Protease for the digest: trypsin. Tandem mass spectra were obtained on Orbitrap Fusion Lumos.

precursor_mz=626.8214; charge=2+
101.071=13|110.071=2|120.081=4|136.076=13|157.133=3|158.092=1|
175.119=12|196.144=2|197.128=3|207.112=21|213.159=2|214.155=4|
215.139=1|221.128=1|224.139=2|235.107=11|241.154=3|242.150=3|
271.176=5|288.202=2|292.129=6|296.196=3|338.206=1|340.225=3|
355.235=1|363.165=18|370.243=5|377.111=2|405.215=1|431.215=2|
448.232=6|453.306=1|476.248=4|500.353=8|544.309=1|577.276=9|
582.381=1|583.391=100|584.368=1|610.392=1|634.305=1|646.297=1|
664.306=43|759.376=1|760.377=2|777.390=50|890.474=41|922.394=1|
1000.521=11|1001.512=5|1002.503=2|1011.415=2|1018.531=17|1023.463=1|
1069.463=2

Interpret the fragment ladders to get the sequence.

The precursor is at m/z 626.8214, its charge is 2+, and its neutral mass is 1251.628 Da.

y ions read from the C-terminal end; the starting point is water plus a proton (19.018):
y1 175.119: +156.101 = R
y2 288.202: +113.083 = L/I
y3 448.232: +160.030 = C(+57.02)
y4 577.276: +129.044 = E
y5 664.306: +87.030 = S
y6 777.390: +113.084 = L/I
y7 890.474: +113.084 = L/I
y8 1018.531: +128.057 = Q
Interval from the last y ion to the full peptide (MH+): 234.10 = tentatively A + Y, or F + S, or H + P, order unknown

Series: b; read from: N-terminus; start: a proton (1.007):
b2 235.107: +234.100 = tentatively A + Y, or F + S, or H + P, order unknown
b3 363.165: +128.058 = Q
b4 476.248: +113.083 = L/I

Reading, N- to C-terminus: {234.100}QLLSEC[Carbamidomethyl]LR (unresolved stretches are given as masses). Each L may be isoleucine.

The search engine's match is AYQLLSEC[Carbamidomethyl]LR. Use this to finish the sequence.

- AY: calculated 234.100, observed 234.100
Total: 1251.628 Da calculated, 1251.628 Da from the precursor.

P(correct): 0.99
What each peak is: 175.119 -> y1 +R, 288.202 -> y2 +L, 448.232 -> y3 +C[Carbamidomethyl], 577.276 -> y4 +E, 664.306 -> y5 +S, 777.390 -> y6 +L, 890.474 -> y7 +L, 1018.531 -> y8 +Q, 235.107 -> b2 +AY, 363.165 -> b3 +Q, 476.248 -> b4 +L, 158.092 -> y1-NH3, 271.176 -> y2-NH3, 646.297 -> y5-H2O, 759.376 -> y6-H2O, 1000.521 -> y8-H2O, 1001.512 -> y8-NH3, 207.112 -> a2, 214.155 -> internal QL-CO, 242.150 -> internal QL, 292.129 -> internal YQ, 355.235 -> internal QLL, 377.111 -> internal SEC[Carbamidomethyl], 405.215 -> internal YQL, 101.071 -> imm(Q), 136.076 -> imm(Y)